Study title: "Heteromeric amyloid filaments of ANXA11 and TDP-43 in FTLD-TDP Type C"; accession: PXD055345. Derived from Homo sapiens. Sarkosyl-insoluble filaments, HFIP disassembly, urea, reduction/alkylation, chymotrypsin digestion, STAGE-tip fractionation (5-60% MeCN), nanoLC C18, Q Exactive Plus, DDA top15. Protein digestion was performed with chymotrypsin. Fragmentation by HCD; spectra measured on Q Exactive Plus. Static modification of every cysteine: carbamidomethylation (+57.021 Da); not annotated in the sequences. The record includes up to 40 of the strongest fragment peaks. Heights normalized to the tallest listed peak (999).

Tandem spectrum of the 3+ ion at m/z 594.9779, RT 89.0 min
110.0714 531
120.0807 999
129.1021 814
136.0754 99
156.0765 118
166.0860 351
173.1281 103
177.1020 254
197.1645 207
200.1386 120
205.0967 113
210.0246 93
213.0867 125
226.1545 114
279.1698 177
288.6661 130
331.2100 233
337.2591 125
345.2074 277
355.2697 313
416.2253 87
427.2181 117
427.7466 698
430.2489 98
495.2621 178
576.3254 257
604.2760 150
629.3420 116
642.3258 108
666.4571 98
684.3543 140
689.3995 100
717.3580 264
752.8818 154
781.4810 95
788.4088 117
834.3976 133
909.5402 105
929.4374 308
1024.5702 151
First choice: DTAKGMLPDPKNVHIF
Probability: 90%
Next best: -
Modified residues: none
Molecular formula: C80H127N21O23S
Monoisotopic mass: 1781.9134 Da
Precursor mass error: -0.9 ppm
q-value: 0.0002
Order not fixed by the main ion series: D1-M6, P8-D9, P10-K11, N12-V13
What each peak is:
110.0714 531 imm(H)
120.0807 999 imm(F)
129.1021 814 n/a
136.0754 99 n/a
156.0765 118 n/a
166.0860 351 y1
173.1281 103 n/a
177.1020 254 n/a
197.1645 207 n/a
200.1386 120 internal-AK
205.0967 113 n/a
210.0246 93 n/a
213.0867 125 internal-PD
226.1545 114 internal-PK
279.1698 177 y2
288.6661 130 n/a
331.2100 233 n/a
337.2591 125 n/a
345.2074 277 n/a
355.2697 313 n/a
416.2253 87 y3
427.2181 117 n/a
427.7466 698 y7^2
430.2489 98 internal-KGML
495.2621 178 n/a
576.3254 257 internal-PKNVH
604.2760 150 b6
629.3420 116 y5
642.3258 108 n/a
666.4571 98 n/a
684.3543 140 b13^2
689.3995 100 n/a
717.3580 264 b7
752.8818 154 b14^2
781.4810 95 n/a
788.4088 117 n/a
834.3976 133 n/a
909.5402 105 n/a
929.4374 308 b9
1024.5702 151 n/a